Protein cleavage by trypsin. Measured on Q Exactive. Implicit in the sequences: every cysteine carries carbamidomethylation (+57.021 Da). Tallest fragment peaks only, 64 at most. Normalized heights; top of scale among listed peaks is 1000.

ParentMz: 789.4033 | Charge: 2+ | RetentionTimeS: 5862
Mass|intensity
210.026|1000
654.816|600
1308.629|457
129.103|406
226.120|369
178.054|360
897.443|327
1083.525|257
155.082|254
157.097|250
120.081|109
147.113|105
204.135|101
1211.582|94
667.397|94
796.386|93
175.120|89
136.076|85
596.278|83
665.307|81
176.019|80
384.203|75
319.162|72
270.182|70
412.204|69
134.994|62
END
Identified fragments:
129.103 a2
136.076 imm. Y
147.113 y1
155.082 internal PG
157.097 b2
204.135 y2
226.120 internal PGA
270.182 b3
319.162 y3
654.816 y12(2+)
796.386 y7
1211.582 y11
1308.629 y12
Top candidate: GVLPGAWTTVNYDGK
How sure: 99%
Not ruled out: none in contention
Formula: C72H108N18O22; Error: +2.2 ppm; Stretches of unproven order: G1-V2, G5-T8, T9-Y12